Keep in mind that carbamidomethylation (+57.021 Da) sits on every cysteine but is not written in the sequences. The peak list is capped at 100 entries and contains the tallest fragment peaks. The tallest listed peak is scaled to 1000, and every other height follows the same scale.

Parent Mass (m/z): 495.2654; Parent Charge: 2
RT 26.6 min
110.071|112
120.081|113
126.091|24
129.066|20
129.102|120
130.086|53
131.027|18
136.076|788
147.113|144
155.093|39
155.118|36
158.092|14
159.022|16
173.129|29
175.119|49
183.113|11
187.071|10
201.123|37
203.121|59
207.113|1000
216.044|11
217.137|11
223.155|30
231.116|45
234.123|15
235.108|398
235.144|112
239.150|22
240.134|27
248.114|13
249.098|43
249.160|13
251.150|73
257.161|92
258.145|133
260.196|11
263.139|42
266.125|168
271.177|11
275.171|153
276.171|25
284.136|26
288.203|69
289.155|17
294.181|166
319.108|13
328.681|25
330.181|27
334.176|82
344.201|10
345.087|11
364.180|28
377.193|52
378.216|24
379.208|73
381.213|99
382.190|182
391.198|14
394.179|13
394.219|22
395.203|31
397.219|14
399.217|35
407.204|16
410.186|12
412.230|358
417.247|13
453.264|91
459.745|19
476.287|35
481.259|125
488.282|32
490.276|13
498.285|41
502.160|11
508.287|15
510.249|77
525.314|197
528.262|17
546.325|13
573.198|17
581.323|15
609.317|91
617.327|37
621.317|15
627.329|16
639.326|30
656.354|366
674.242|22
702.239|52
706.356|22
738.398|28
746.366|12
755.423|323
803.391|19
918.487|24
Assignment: AYVMLHQK [firm]
PTMs: none
Elemental formula: C45H72N12O11S
Calculated monoisotopic mass: 988.5164 Da
Precursor mass error: -0.2 ppm
Matched intensity: 75%
Backbone bonds with an ion: 7 of 7
Observed mass: 988.516 Da
Explained peaks: 110.07 is imm H, 129.10 is y1-H2O, 130.09 is y1-NH3, 136.08 is imm Y, 147.11 is y1, 203.12 is int(VM-CO), 207.11 is a2, 223.16 is int(LH-CO), 231.12 is int(VM), 235.11 is b2, 235.14 is int(YV-CO), 251.15 is int(LH), 257.16 is y2-H2O, 258.15 is y2-NH3, 263.14 is int(YV), 266.13 is int(HQ), 275.17 is y2, 328.68 is y5++, 334.18 is b3, 344.20 is int(VML), 378.22 is y6++, 379.21 is int(LHQ), 382.19 is int(MLH), 394.18 is int(YVM), 394.22 is y3-H2O, 395.20 is y3-NH3, 412.23 is y3, 459.75 is y7++, 481.26 is int(VMLH), 508.29 is y4-NH3, 510.25 is int(MLHQ), 525.31 is y4, 639.33 is y5-NH3, 656.35 is y5, 738.40 is y6-NH3, 755.42 is y6, 918.49 is y7

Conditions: The sample is from Homo sapiens. Experimental condition: clinical group: histologically normal; time: adult; material: testis; extract: basic reversed-phase peptide fractionation; method: basic reversed-phase fractionation, LTQ Orbitrap Elite; fraction: 10. The protein sample was treated with trypsin for digestion. How were the ions fragmented? By HCD.